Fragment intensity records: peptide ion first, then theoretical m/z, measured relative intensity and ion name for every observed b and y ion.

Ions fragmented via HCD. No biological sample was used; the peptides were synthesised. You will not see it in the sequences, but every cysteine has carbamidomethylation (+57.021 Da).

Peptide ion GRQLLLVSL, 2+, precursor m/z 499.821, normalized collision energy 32
* 132.102(30.0) "y1"
* 214.130(1.0) "b2"
* 219.134(70.0) "y2"
* 284.682(3.0) "b5^2"
* 318.202(3.0) "y3"
* 341.224(3.0) "b6^2"
* 342.188(2.0) "b3"
* 455.272(6.0) "b4"
* 568.357(35.0) "b5"
* 681.441(100.0) "b6"
* 780.509(66.0) "b7"
* 867.541(7.0) "b8"

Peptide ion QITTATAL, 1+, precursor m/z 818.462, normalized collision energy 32
* 203.139(19.2) "y2"
* 242.150(100.0) "b2"
* 304.187(25.6) "y3"
* 343.198(43.6) "b3"
* 444.245(23.1) "b4"
* 515.282(29.5) "b5"
* 616.330(20.5) "b6"

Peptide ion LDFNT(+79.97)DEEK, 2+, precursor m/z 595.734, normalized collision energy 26
* 147.113(13.0) "y1"
* 229.118(66.0) "b2"
* 276.155(13.0) "y2"
* 376.187(9.0) "b3"
* 405.198(9.0) "y3"
* 481.679(64.0) "y7^2"
* 490.230(6.0) "b4"
* 520.225(14.0) "y4"
* 539.192(7.0) "y8^2"
* 701.239(7.0) "y5"
* 786.271(2.0) "b6"
* 815.282(35.0) "y6"
* 962.350(100.0) "y7"
* 1044.356(2.0) "b8"
* 1077.377(76.0) "y8"